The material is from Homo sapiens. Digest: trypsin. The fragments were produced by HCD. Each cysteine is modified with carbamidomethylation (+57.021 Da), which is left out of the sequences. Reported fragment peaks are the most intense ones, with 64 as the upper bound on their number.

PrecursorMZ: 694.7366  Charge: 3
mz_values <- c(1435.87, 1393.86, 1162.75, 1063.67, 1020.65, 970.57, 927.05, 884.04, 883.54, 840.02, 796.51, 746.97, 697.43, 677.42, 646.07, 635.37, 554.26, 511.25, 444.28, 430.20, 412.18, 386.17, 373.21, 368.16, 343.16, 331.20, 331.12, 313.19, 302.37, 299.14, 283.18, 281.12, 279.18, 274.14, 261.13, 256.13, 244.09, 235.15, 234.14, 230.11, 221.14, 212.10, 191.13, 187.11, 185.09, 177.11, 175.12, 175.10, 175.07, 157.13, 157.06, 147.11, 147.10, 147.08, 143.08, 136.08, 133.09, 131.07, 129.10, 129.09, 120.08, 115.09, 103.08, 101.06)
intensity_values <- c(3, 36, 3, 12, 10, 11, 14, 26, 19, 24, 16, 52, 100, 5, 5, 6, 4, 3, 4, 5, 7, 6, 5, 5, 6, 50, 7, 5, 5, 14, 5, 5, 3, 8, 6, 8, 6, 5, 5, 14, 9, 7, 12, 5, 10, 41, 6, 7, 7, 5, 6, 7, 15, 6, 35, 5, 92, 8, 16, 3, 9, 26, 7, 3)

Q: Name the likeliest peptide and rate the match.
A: AASSSSVVPYLPRLPILPSK, probability 99%

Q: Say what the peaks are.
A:
a2 115.09
y1-H2O 129.10
imm(Y) 136.08
b2 143.08
internal-SS-CO 147.08
y1 147.11
internal-SS-H2O 157.06
internal-SS 175.07
internal-PS 185.09
internal-SV 187.11
b3-H2O 212.10
b3 230.11
y2 234.14
internal-SSV-H2O 256.13
internal-PY 261.13
internal-SSV 274.14
b4-H2O 299.14
y3-H2O 313.19
y3 331.20
internal-SSVV 373.21
b5-H2O 386.17
y4 444.28
y12++ 697.43
y13++ 746.97
y14++ 796.51
y15++ 840.02
y16++ 883.54
y16++ M+1 884.04
y17++ 927.05
y18++ 970.57
y9 1020.65
y12 1393.86

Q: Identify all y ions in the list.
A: y1, y2, y3, y4, y9, y12, y13, y14, y15, y16, y17 and y18.

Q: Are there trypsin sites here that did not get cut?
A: Yes, 1: after R13.